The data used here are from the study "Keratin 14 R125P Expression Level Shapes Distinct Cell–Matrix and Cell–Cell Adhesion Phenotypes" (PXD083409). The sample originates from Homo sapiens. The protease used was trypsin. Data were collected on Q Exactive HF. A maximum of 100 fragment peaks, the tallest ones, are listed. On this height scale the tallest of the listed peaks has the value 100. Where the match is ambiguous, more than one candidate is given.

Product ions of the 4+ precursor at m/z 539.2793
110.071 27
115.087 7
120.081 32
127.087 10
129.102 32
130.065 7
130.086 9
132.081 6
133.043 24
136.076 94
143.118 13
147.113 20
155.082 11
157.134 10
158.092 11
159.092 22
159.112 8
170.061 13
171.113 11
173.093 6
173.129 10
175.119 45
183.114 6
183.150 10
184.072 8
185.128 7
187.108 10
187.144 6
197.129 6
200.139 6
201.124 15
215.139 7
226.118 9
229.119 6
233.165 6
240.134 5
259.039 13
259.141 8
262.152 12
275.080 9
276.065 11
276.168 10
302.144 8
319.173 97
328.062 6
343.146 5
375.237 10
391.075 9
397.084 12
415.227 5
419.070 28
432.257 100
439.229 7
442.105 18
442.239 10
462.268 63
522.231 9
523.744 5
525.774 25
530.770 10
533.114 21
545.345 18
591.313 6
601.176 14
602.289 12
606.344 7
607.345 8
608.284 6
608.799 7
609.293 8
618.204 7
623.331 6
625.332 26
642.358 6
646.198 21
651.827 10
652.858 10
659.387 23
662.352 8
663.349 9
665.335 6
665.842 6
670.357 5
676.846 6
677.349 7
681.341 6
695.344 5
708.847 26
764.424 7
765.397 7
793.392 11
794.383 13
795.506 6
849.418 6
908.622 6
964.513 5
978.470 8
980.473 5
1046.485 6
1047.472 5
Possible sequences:
1) WSVHIAM[+15.9949]HPQVNIYSVTR: 0.99
PTMs: oxidation on M7
Chemical formula: C97H148N28O26S
Monoisotopic mass: 2153.0840 Da
Mass error: +1.9 ppm
Cleavages seen: 10 of 17
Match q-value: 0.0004
From protein: Fascin (FSCN1, Q16658)
Measured neutral mass: 2153.088 Da
Residues whose order the peaks leave open: W1-I5, A6-H8, P9-Q10
Assigned peaks: 110.071 [imm(H)] | 136.076 [imm(Y)] | 158.092 [y1-NH3] | 159.092 [imm(W)] | 175.119 [y1] | 259.141 [y2-NH3] | 276.168 [y2] | 375.237 [y3] | 439.229 [int PQVN] | 462.268 [y4] | 602.289 [b10 2+] | 623.331 [b5] | 625.332 [y5] | 651.827 [b11 2+] | 708.847 [b12 2+] | 765.397 [b13 2+] | 978.470 [b8]